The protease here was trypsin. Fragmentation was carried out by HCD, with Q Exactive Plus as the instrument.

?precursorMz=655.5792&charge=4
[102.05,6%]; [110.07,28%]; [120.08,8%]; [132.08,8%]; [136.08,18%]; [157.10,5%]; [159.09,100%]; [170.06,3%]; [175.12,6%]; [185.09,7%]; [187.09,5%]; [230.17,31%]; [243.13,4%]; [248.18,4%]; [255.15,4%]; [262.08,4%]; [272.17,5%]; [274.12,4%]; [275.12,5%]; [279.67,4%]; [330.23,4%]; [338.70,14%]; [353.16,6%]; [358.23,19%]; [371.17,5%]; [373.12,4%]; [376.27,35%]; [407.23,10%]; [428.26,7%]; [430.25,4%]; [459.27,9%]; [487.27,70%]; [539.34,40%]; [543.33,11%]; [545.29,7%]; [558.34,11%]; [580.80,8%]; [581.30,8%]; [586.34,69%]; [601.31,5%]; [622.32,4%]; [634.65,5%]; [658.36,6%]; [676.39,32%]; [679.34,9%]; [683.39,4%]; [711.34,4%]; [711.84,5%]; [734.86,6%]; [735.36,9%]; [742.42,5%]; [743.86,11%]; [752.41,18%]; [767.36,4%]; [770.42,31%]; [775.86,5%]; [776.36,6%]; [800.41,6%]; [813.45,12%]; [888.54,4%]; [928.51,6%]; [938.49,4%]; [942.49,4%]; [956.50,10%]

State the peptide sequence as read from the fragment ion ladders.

The precursor ion (m/z 655.5792, charge 4+) has a neutral mass of 2618.288 Da.

The y series is read from the C-terminus and starts from water plus a proton (19.018):
y1 376.27: +357.25 = K(+229.16)
y2 539.34: +163.07 = Y
y3 676.39: +137.05 = H
y4 813.45: +137.06 = H
y5 942.49: +129.04 = E
Between the last y ion and the whole peptide (MH+): 1676.80 = a gap that this step does not resolve

The b series goes from the N-terminus, and its starting value is a proton (1.007):
b1 358.23: +357.22 = Q with the terminal +229.16
b2 487.27: +129.04 = E
b3 586.34: +99.07 = V
b4 683.39: +97.05 = P
b5 770.42: +87.03 = S
b6 956.50: +186.08 = W

From b 956.50, y 942.49 and the neutral mass: 721.31 = a gap that this step does not resolve

Combined: (tmt)-QEVPSW[gap 721.31]EHHYK(tmt). These steps give only the mass of each gap.

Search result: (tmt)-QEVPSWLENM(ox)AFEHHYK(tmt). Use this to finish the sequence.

721.31 Da is LENM(ox)AF, whose residues add up to 721.311.
The peptide's calculated mass is 2618.299 Da.

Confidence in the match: 0.99
Fragment annotation: 159.09 = Imm-W; 487.27 = b2; 586.34 = b3; 539.34 = y2; 376.27 = y1; 676.39 = y3; 770.42 = b5; 230.17 = whole tag; 110.07 = Imm-H; 358.23 = b1; 752.41 = b5-H2O; 136.08 = Imm-Y; 338.70 = y3^2; 813.45 = y4; 558.34 = a3; 743.86 = y10-CH4SO^2; 407.23 = y4^2; 956.50 = b6; 459.27 = a2; 679.34 = y9-CH4SO^2; 580.80 = y7^2; 581.30 = y7^2+i; 120.08 = Imm-F; 185.09 = int. PS; 545.29 = y6^2; 102.05 = Imm-E; 776.36 = y10^2+i; 928.51 = a6; 353.16 = int. PSW-H2O; 371.17 = int. PSW; 775.86 = y10^2; 711.84 = y9^2+i; 275.12 = int. HH; 157.10 = int. PS-CO; 742.42 = a5; 243.13 = int. LE; 942.49 = y5; 711.34 = y9^2; 262.08 = int. NM(ox); 330.23 = a1; 274.12 = int. SW; 683.39 = b4; 938.49 = b6-H2O